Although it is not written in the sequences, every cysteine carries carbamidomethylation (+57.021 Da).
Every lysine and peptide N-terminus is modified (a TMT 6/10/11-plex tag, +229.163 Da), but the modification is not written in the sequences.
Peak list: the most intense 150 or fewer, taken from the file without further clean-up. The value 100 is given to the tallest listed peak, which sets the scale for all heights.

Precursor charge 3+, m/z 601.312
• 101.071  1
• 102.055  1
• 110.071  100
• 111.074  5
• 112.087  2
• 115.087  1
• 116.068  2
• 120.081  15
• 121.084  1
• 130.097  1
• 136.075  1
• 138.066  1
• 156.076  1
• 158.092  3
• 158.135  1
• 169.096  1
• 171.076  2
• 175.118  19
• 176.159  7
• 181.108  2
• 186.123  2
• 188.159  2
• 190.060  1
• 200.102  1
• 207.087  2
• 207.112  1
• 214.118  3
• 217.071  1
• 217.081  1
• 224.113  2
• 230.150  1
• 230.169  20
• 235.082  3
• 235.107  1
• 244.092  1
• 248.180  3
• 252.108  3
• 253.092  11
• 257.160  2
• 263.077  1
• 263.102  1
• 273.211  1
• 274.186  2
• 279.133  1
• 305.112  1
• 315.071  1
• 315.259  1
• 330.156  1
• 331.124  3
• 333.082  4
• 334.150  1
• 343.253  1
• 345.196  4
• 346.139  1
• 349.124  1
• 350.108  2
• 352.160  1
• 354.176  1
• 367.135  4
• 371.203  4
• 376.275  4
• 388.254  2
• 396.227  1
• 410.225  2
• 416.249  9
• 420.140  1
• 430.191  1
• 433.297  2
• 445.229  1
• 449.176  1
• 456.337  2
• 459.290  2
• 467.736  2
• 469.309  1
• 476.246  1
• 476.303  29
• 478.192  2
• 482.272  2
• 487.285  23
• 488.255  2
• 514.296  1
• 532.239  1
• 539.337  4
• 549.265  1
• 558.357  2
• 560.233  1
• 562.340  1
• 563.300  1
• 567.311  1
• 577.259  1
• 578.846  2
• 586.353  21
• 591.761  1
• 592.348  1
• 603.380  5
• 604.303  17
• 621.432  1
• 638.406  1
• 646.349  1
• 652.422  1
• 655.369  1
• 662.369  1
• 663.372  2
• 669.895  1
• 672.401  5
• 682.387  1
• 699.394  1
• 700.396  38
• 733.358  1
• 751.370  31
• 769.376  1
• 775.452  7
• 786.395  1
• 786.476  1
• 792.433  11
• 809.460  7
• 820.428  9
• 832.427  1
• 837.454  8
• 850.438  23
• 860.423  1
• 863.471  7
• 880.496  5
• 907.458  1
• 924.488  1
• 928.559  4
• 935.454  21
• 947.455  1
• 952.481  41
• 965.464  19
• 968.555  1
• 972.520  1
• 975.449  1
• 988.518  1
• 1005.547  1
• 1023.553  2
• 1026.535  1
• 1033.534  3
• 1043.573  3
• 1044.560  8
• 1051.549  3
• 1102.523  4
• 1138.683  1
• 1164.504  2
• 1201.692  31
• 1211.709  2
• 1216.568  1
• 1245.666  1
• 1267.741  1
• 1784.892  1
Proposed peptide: WAVNHDVFSENVR - near certain, 99%
PTMs: only the fixed ones
Share of listed intensity explained: 70%
Bond coverage: 10 of 12
Stretches of unproven order: S9-N11
Explained peaks: [(175.118, "y1"), (274.186, "y2"), (604.303, "y5"), (751.370, "y6"), (850.438, "y7"), (965.464, "y8"), (1102.523, "y9"), (1216.568, "y10"), (416.249, "b1"), (487.285, "b2"), (586.353, "b3"), (700.396, "b4"), (837.454, "b5"), (952.481, "b6"), (1051.549, "b7"), (158.092, "y1-NH3"), (257.160, "y2-NH3"), (371.203, "y3-NH3"), (733.358, "y6-H2O"), (832.427, "y7-H2O"), (947.455, "y8-H2O"), (682.387, "b4-H2O"), (820.428, "b5-NH3"), (410.225, "b5-H2O(2+)"), (935.454, "b6-NH3"), (467.736, "b6-H2O(2+)"), (1033.534, "b7-H2O"), (388.254, "a1"), (459.290, "a2"), (558.357, "a3"), (672.401, "a4"), (809.460, "a5"), (924.488, "a6"), (1023.553, "a7"), (186.123, "internal VN-CO"), (207.112, "internal FS-CO"), (214.118, "internal VN"), (217.081, "internal SE"), (224.113, "internal NH-CO"), (235.107, "internal FS"), (244.092, "internal EN"), (252.108, "internal NH"), (253.092, "internal HD"), (331.124, "internal SEN"), (352.160, "internal HDV"), (367.135, "internal NHD"), (430.191, "internal SENV"), (478.192, "internal FSEN"), (102.055, "immonium E"), (110.071, "immonium H"), (112.087, "immonium R-NH3"), (120.081, "immonium F"), (230.169, "intact tag"), (111.074, "immonium H iso1"), (121.084, "immonium F iso1")]

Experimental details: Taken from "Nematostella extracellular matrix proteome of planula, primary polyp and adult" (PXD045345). This sample is of Nematostella vectensis origin. Peptides were produced with trypsin as the protease. Acquisition instrument: Q Exactive.